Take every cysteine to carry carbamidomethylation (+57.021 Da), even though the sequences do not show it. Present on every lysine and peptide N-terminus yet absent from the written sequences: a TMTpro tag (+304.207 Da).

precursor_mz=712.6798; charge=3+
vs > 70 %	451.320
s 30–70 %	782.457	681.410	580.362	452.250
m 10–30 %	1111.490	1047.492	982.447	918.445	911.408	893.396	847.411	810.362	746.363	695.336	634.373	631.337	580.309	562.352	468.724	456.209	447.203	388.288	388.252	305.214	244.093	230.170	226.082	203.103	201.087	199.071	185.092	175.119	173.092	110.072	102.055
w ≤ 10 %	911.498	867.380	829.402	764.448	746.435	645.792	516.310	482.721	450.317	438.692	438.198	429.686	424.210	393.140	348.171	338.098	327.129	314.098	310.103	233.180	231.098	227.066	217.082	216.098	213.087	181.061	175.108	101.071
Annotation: 451.320 = y1 +K; 580.362 = y2 +E; 681.410 = y3 +T; 782.457 = y4 +T; 911.498 = y5 +E; 452.250 = b1 +M[Oxidation]; 580.309 = b2 +Q; 695.336 = b3 +N[Deamidated]; 810.362 = b4 +D; 911.408 = b5 +T; 982.447 = b6 +A; 1111.490 = b7 +E; 562.352 = y2-H2O; 764.448 = y4-H2O; 516.310 = b2-CH4SO; 631.337 = b3-CH4SO; 746.363 = b4-CH4SO; 847.411 = b5-CH4SO; 893.396 = b5-H2O; 918.445 = b6-CH4SO; 1047.492 = b7-CH4SO; 173.092 = internal TA; 175.108 = internal TT-CO; 185.092 = internal TT-H2O; 199.071 = internal DT-H2O; 201.087 = internal AE; 203.103 = internal TT; 213.087 = internal ET-H2O; 216.098 = internal QN[Deamidated]-CO; 217.082 = internal DT; 231.098 = internal ET; 244.093 = internal QN[Deamidated]; 101.071 = immonium Q; 102.055 = immonium E; 305.214 = intact tag
Sequences that fit:
* M[Oxidation]QN[Deamidated]DTAENETTEK (prob. 0.99)
Mods: oxidation on M1 and deamidation on N3
Chemical formula: C74[13C]14H144N18[15N]4O36S
Mass error: -0.5 ppm
Backbone bonds with an ion: 12 of 12
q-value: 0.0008
Source protein: Caldesmon (CALD1, Q05682)
Protein positions: 137-149
Organism: Homo sapiens
Order not fixed by the main ion series: none

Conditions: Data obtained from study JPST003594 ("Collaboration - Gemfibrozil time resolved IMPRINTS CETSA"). Source species: Homo sapiens. PC3 cells treated with gemfibrozil or DMSO, heat-challenged at several temperatures, soluble proteins digested, TMT16 labelled and pooled per temperature, fractionated offline, analysed on a Q Exactive. Sample details: strain: PC3; fraction: 18. Enzymatic digestion was performed using trypsin. Data were collected with HCD fragmentation on Q Exactive.